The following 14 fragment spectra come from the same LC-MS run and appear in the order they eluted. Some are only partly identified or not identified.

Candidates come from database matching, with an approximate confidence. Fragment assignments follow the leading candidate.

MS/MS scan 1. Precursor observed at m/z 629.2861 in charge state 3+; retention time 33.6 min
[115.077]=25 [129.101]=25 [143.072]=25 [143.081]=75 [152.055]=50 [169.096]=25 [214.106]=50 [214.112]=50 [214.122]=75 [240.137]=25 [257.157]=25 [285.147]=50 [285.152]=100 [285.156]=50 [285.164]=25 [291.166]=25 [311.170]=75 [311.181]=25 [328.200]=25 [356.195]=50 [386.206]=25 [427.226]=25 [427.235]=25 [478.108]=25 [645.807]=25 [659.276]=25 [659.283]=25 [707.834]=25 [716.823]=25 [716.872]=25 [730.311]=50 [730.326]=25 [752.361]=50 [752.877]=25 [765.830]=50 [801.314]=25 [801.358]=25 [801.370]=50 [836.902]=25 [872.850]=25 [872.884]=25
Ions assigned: [(129.101, "y1-H2O"), (143.081, "b2"), (214.122, "b3"), (285.156, "b4"), (291.166, "y3"), (328.200, "a5"), (356.195, "b5"), (427.226, "b6"), (645.807, "y14-H3PO4^2+"), (659.276, "y13^2+"), (730.311, "y15^2+"), (752.361, "y17-H3PO4^2+"), (765.830, "y16^2+"), (801.358, "y17^2+")]
Possible peptides: {"AAAAAAAATGDRTSNS[Phospho]GAGSK": "toss-up", "AAAAAAAATGDRTS[Phospho]NSGAGSK": "long shot", "AAAAAAAAT[Phospho]GDRTSNSGAGSK": "long shot", "AAAAAAAATGDRT[Phospho]SNSGAGSK": "long shot"}
The site of the modification is ambiguous.
Organism: Chlamydomonas reinhardtii; Neutral mass: 1884.836 Da

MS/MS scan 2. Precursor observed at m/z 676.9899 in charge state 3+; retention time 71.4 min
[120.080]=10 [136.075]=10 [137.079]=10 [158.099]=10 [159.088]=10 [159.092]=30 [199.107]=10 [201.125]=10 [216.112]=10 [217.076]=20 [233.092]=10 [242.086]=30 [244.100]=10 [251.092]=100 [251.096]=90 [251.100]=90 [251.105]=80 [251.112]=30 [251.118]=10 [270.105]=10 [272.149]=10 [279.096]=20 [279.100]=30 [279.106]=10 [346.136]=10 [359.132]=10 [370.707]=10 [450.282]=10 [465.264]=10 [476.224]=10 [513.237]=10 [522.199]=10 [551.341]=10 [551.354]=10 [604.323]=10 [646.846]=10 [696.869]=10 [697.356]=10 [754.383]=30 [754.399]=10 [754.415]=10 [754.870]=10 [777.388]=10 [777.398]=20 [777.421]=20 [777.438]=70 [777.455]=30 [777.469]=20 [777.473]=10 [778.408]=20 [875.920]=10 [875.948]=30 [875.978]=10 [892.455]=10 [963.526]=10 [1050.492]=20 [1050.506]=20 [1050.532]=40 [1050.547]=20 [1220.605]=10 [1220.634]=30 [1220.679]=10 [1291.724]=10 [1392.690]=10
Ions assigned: [(120.080, "imm. F"), (136.075, "imm. Y"), (159.092, "imm. W"), (251.105, "a2"), (279.096, "b2"), (450.282, "y3"), (522.199, "b4"), (551.341, "y4"), (696.869, "y13^2+"), (754.383, "y14^2+"), (777.421, "y6"), (875.920, "y16^2+"), (892.455, "y7"), (1050.532, "y9"), (1220.634, "y11"), (1392.690, "y13")]
Possible peptides: {"DYGWDTAGLSADPETFKR": "near certain"}
Modified residues: none; Neutral mass: 2027.948 Da; Residues the ladder does not order: D1-Y2, G3-W4, T6-A7, G8-L9, S10-A11, P13-E14, F16-R18

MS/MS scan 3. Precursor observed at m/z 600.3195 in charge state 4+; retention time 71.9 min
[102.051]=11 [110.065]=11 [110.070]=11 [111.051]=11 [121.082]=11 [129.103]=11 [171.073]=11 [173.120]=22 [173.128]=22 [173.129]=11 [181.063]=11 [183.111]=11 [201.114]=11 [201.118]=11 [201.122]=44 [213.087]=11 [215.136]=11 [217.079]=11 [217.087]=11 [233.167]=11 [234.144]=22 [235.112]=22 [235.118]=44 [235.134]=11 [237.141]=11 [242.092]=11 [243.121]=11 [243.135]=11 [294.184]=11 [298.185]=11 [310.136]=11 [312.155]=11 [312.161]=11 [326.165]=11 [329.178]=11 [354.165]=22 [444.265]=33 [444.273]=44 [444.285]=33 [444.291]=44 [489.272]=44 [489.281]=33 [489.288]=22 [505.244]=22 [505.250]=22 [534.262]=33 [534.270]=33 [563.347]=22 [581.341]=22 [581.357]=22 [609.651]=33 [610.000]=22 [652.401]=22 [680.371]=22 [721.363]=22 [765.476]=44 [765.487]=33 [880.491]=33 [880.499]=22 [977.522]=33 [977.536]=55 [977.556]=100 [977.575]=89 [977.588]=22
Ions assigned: [(110.070, "imm. H"), (129.103, "y1-H2O"), (173.129, "a2"), (183.111, "b2-H2O"), (201.122, "b2"), (234.144, "y2"), (312.155, "b3-H2O"), (444.285, "y4"), (489.272, "y9^2+"), (505.250, "internal PHVNG"), (534.262, "internal PDLAH"), (581.341, "y5"), (609.651, "y17^3+"), (765.476, "y7"), (880.491, "y8"), (977.536, "y9")]
Possible peptides: {"LSELEPHVNGPFTPDLAHPLSK": "very likely"}
Modified residues: none; Organism: Chlamydomonas reinhardtii; Neutral mass: 2397.249 Da; Residues the ladder does not order: L1-S2, E3-E5, P6-T13, L16-A17, P19-L20, S21-K22

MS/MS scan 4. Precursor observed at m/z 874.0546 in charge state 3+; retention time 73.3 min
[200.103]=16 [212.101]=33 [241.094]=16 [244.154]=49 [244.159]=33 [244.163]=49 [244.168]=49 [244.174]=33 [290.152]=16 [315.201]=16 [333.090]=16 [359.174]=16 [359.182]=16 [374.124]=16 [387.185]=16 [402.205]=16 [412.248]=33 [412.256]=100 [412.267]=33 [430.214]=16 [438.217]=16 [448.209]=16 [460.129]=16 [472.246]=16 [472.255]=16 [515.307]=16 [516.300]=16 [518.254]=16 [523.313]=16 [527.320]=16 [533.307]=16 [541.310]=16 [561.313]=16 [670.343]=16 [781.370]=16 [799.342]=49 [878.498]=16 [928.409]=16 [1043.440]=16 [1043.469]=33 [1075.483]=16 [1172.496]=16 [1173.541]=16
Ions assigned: [(212.101, "b3-H2O"), (244.168, "y2"), (290.152, "internal AFA"), (315.201, "y3"), (359.174, "b4-H2O"), (412.256, "y4"), (430.214, "b5-H2O"), (533.307, "a6"), (561.313, "b6"), (670.343, "y6"), (781.370, "y7-H2O"), (928.409, "y8"), (1043.440, "y9"), (1172.496, "y10")]
Possible peptides: {"ASAFALLGEDGGDDEEDEEEEPAPK": "very likely"}
Modified residues: none; Organism: Chlamydomonas reinhardtii; Neutral mass: 2619.142 Da; Residues the ladder does not order: A1-L6, L7-E15, P24-K25

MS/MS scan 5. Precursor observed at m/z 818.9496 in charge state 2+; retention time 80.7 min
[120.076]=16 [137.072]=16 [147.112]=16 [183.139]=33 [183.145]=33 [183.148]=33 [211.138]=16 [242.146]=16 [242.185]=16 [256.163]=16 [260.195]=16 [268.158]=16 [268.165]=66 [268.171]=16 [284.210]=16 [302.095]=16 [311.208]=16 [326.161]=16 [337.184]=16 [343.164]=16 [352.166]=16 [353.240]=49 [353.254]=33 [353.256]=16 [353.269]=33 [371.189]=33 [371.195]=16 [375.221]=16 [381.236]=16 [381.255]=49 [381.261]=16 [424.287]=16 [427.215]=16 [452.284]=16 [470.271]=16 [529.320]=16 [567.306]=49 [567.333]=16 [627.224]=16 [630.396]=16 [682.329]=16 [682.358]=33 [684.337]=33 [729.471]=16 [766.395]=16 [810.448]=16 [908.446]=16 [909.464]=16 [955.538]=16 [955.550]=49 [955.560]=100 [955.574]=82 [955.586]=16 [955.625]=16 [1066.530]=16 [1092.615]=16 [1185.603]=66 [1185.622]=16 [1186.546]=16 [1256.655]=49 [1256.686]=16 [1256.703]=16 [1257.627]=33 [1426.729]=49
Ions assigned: [(147.112, "y1"), (183.148, "a2"), (242.185, "y2-H2O"), (260.195, "y2"), (268.165, "b3"), (302.095, "internal ADD"), (353.254, "a4"), (371.189, "internal LQE"), (381.255, "b4"), (424.287, "a5"), (452.284, "b5"), (567.306, "b6"), (682.329, "b7"), (908.446, "b9"), (955.550, "y8"), (1185.603, "y10"), (1256.655, "y11"), (1426.729, "y13")]
Possible peptides: {"PLGLADDPEVLQELK": "near certain"}
Modified residues: none; Organism: Chlamydomonas reinhardtii; Neutral mass: 1635.885 Da; Residues the ladder does not order: P1-L2, P8-E9, V10-E13

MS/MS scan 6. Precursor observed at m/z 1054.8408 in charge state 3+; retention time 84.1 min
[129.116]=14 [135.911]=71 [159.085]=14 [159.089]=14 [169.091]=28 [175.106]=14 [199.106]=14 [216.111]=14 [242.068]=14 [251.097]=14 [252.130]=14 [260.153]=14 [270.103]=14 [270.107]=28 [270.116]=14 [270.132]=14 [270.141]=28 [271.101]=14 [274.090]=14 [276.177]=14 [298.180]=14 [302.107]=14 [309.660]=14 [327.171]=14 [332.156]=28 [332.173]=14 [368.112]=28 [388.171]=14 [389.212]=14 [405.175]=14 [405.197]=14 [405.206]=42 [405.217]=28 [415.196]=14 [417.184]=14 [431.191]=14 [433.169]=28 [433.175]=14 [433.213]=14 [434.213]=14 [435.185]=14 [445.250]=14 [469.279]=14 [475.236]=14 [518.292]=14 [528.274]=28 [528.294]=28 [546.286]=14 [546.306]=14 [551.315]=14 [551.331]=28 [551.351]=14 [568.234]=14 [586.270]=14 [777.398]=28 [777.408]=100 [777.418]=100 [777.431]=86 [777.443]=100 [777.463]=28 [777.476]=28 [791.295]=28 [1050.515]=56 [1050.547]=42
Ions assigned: [(159.089, "imm. W"), (199.106, "b2"), (252.130, "b3-H2O"), (270.107, "internal PGD"), (270.141, "b3"), (332.156, "internal PAY"), (332.173, "y5-NH3^2+"), (389.212, "y6^2+"), (415.196, "b4-H2O"), (431.191, "internal GEFP"), (433.169, "internal PGDY"), (433.213, "b4"), (435.185, "internal TGEF"), (518.292, "a5"), (528.274, "b5-H2O"), (546.286, "b5"), (551.331, "y4"), (777.431, "y6"), (1050.515, "y9")]
Possible peptides: {"TPAYLTGEFPGDYGWDTAGLSADPETFKR": "very likely"}
Modified residues: none; Neutral mass: 3161.501 Da; Residues the ladder does not order: T1-P2, T6-L20, S21-D23, P24-E25, T26-R29

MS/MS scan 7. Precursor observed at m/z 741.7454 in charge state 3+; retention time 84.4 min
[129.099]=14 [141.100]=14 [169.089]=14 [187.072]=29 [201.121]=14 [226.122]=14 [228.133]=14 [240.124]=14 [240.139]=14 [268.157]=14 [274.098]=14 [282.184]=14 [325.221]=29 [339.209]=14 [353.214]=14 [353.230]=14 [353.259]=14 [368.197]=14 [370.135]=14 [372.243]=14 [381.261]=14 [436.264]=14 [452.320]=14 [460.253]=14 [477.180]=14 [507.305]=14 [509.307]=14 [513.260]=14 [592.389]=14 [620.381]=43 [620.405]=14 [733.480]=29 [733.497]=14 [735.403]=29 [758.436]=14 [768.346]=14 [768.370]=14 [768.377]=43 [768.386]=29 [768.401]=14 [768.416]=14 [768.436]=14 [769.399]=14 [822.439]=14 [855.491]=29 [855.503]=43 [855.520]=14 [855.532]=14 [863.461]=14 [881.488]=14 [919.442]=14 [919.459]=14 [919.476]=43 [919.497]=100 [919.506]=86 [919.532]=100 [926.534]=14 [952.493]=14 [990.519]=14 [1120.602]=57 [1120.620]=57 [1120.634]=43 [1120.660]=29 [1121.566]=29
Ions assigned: [(141.100, "a2"), (228.133, "internal IGG"), (240.139, "b3"), (282.184, "internal PAL"), (353.214, "b4"), (460.253, "y8^2+"), (620.381, "b7"), (735.403, "y6"), (822.439, "y7"), (855.491, "y8-CH4SO"), (919.497, "y8"), (926.534, "y9-CH4SO"), (990.519, "y9"), (1120.602, "b13")]
Possible peptides: {"APALPGLIGGSADLAPSNLTLM[Oxidation]K": "very likely"}
Modified residues: oxidation on M22; Organism: Chlamydomonas reinhardtii; Neutral mass: 2222.214 Da; Residues the ladder does not order: A1-A3, P5-L7, I8-D13, N18-K23

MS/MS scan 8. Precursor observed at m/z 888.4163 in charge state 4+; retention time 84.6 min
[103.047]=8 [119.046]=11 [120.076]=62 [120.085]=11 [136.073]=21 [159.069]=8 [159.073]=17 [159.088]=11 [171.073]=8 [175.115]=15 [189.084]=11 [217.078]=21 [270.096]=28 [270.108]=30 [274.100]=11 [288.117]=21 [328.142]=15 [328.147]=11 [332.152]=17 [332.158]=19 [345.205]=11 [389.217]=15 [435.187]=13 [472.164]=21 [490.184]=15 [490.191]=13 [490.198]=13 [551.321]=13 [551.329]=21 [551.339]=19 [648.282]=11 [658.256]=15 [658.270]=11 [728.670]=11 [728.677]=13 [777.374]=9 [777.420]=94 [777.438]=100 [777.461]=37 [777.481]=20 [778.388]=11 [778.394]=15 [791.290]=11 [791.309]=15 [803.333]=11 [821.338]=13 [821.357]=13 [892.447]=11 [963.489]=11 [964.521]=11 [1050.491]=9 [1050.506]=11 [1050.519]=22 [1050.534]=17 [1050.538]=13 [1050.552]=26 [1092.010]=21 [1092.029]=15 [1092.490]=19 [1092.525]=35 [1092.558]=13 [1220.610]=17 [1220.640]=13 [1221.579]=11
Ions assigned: [(136.073, "imm. Y"), (189.084, "a2"), (217.078, "b2"), (270.108, "internal PGD"), (274.100, "b3"), (288.117, "internal TGE"), (332.158, "internal PAY"), (389.217, "y6^2+"), (435.187, "internal TGEF"), (472.164, "b5-H2O"), (490.184, "b5"), (490.191, "internal PGDYG"), (551.329, "y4"), (658.270, "b7"), (777.374, "y21^3+"), (777.420, "y6"), (803.333, "b8-H2O"), (821.338, "b8"), (892.447, "y7"), (963.489, "y8"), (1050.519, "y9"), (1092.010, "y20^2+"), (1092.490, "b11"), (1220.640, "y11")]
Possible peptides: {"SEGDTPAYLTGEFPGDYGWDTAGLSADPETFKR": "very likely"}
Modified residues: none; Neutral mass: 3549.636 Da; Residues the ladder does not order: S1-E2, D4-T5, P6-A7, L9-G11, P14-A22, G23-L24, P28-E29, T30-R33

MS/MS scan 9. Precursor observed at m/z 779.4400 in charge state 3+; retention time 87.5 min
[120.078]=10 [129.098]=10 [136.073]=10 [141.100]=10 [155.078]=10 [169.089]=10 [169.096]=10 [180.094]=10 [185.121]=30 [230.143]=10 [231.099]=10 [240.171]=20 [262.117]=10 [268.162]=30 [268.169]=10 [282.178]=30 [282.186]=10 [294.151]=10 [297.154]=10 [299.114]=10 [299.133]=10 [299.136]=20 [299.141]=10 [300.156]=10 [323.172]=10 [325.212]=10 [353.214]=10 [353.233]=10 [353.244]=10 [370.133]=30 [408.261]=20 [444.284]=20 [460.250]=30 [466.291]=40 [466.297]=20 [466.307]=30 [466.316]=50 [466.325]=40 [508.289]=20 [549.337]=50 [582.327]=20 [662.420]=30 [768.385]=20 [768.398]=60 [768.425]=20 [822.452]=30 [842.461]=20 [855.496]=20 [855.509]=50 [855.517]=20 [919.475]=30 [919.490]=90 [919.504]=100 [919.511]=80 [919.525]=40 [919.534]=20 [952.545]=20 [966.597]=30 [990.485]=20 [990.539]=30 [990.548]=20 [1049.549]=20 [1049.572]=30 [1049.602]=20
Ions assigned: [(282.178, "b3"), (294.151, "y2"), (353.214, "b4"), (444.284, "y4-CH4SO"), (460.250, "y8^2+"), (466.307, "b5"), (508.289, "y4"), (822.452, "y7"), (855.496, "y8-CH4SO"), (919.490, "y8"), (990.539, "y9")]
Possible peptides: {"LAPALPGLIGGSADLAPSNLTLM[Oxidation]K": "very likely"}
Modified residues: oxidation on M23; Organism: Chlamydomonas reinhardtii; Neutral mass: 2335.298 Da; Residues the ladder does not order: L1-P3, P6-L15, S18-L20, T21-L22, M23-K24

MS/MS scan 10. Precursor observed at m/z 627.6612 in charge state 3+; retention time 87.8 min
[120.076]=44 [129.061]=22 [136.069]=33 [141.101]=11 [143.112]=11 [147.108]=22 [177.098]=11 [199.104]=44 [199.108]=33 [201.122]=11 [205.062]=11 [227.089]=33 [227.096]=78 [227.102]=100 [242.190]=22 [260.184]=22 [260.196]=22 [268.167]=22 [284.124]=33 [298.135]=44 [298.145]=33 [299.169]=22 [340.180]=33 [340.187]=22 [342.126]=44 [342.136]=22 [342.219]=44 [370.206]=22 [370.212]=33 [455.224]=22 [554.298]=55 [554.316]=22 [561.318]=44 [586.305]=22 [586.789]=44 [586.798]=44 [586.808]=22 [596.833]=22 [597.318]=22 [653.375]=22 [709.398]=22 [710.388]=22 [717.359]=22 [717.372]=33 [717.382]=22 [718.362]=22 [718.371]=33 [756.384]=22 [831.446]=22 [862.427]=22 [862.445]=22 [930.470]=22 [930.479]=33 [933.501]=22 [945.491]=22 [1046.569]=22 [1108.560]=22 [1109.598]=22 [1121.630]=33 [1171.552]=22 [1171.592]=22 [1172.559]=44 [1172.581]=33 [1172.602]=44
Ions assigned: [(260.196, "y2"), (299.169, "b4"), (370.206, "b5"), (554.298, "y4"), (717.359, "y5"), (718.362, "y5 13C"), (1171.552, "y9"), (1172.559, "y9 13C")]
Possible peptides: {"GAGLAPEIPEDLYFM[Oxidation]IK at M+1": "very likely"}
Modified residues: oxidation on M15; Organism: Chlamydomonas reinhardtii; Neutral mass: 1879.962 Da (M+1 peak); Residues the ladder does not order: G1-L4, P6-I8, P9-L12, F14-M15, I16-K17

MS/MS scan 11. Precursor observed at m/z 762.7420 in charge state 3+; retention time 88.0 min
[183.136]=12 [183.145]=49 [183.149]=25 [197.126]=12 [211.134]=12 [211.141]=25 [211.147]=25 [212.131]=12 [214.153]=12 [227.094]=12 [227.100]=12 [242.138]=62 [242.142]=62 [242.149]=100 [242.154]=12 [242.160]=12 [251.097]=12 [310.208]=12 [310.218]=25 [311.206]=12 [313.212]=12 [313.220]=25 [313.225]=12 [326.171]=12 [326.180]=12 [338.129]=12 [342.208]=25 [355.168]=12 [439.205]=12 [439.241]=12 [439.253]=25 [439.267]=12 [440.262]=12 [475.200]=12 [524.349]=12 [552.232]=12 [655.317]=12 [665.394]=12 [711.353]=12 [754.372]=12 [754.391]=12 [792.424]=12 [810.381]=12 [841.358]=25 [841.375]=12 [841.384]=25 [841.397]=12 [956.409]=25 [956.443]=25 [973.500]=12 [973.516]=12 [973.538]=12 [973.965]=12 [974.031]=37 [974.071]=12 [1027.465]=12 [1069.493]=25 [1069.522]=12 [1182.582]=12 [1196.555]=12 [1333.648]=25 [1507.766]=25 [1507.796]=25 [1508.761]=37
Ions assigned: [(214.153, "a3"), (242.149, "b3"), (326.171, "internal VEP"), (439.253, "internal PIVE"), (655.317, "y5"), (754.372, "y13^2+"), (810.381, "y14-NH3^2+"), (841.384, "y7"), (956.409, "y8"), (973.500, "y17^2+"), (1069.493, "y9"), (1182.582, "y10"), (1507.766, "y13"), (1508.761, "y13 13C")]
Possible peptides: {"AGLVPIVEPEVLLDGEHDIDR": "very likely"}
Modified residues: none; Organism: Chlamydomonas reinhardtii; Neutral mass: 2285.204 Da; Residues the ladder does not order: A1-L3, P5-E8, P9-V11, G15-E16, H17-R21

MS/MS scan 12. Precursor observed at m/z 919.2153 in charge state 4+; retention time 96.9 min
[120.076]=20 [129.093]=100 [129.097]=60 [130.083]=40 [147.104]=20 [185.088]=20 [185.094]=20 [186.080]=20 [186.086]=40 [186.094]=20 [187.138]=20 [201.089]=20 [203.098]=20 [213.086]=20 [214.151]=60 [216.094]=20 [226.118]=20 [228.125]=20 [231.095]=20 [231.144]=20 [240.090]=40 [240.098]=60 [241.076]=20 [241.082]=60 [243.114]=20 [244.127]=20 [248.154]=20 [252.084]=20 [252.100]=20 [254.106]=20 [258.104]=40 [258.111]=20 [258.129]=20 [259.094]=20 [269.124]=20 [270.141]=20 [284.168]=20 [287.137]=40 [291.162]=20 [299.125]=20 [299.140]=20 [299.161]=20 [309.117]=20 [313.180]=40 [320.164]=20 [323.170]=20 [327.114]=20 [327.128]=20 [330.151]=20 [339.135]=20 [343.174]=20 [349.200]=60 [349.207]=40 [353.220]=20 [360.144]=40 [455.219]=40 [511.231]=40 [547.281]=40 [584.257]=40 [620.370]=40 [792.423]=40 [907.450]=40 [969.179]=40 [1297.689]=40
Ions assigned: [(185.094, "b2"), (299.140, "b3"), (349.207, "y3"), (620.370, "y6"), (792.423, "y8"), (907.450, "y9")]
Possible peptides: {"[Acetyl]-AANTEQLTEEQIAEFKEAFALFDKDGDGTITTK": "long shot"}
Neutral mass: 3672.832 Da

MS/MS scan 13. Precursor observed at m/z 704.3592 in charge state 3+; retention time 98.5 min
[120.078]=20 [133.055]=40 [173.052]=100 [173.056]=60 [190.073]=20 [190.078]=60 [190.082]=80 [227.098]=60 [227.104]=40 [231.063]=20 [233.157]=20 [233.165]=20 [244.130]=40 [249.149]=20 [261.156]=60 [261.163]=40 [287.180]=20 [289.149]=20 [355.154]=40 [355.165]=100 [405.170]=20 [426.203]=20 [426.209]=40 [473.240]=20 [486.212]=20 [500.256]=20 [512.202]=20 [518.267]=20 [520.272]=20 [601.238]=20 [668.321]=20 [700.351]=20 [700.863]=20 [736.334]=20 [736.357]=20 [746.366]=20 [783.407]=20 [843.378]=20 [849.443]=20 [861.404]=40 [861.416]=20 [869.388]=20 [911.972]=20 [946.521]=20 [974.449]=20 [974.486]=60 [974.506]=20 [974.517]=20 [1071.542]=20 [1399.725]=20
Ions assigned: [(120.078, "imm. F"), (173.056, "y2-NH3"), (190.082, "y2"), (233.165, "a2"), (261.163, "b2"), (289.149, "y3"), (355.165, "internal PEQ"), (426.203, "internal PEQA"), (500.256, "b5-H2O"), (518.267, "b5"), (736.334, "internal PEQAFY"), (746.366, "b7"), (783.407, "y7"), (843.378, "b8-H2O"), (861.404, "b8"), (974.486, "b9"), (1071.542, "b10")]
Possible peptides: {"IFAGELDDLPEQAFYLVGN": "near certain"}
Modified residues: none; Organism: Chlamydomonas reinhardtii; Neutral mass: 2110.056 Da; Residues the ladder does not order: I1-F2, A3-E5, L6-D7, E11-Q12, A13-L16, G18-N19

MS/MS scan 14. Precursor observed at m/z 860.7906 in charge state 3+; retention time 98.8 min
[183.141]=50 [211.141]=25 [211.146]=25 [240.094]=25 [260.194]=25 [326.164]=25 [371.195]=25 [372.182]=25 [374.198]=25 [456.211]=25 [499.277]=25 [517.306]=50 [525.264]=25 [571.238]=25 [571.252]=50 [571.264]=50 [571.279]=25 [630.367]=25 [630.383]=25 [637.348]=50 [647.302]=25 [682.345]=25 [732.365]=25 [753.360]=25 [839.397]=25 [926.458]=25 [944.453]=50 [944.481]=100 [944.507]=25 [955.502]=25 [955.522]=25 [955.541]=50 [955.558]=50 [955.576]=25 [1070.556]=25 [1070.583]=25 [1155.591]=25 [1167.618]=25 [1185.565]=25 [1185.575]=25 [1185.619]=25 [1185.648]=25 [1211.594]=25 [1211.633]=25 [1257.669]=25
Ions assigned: [(211.146, "b2"), (260.194, "y2"), (371.195, "internal LQE"), (517.306, "y4"), (571.252, "internal PGGPFD"), (630.383, "y5"), (682.345, "b7"), (926.458, "b9-H2O"), (944.453, "b9"), (955.541, "y8"), (1070.583, "y9"), (1185.619, "y10"), (1211.594, "b12")]
Possible peptides: {"PLYPGGPFDPLGLADDPEVLQELK": "very likely"}
Modified residues: none; Organism: Chlamydomonas reinhardtii; Neutral mass: 2579.350 Da; Residues the ladder does not order: P1-L2, Y3-P7, F8-D9, P10-G12, L13-A14, P17-V19, Q21-E22, L23-K24

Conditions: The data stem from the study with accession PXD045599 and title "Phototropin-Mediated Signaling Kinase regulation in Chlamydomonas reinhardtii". Organism of origin: Chlamydomonas reinhardtii. Digestion enzyme: trypsin. Data were collected on TripleTOF 5600.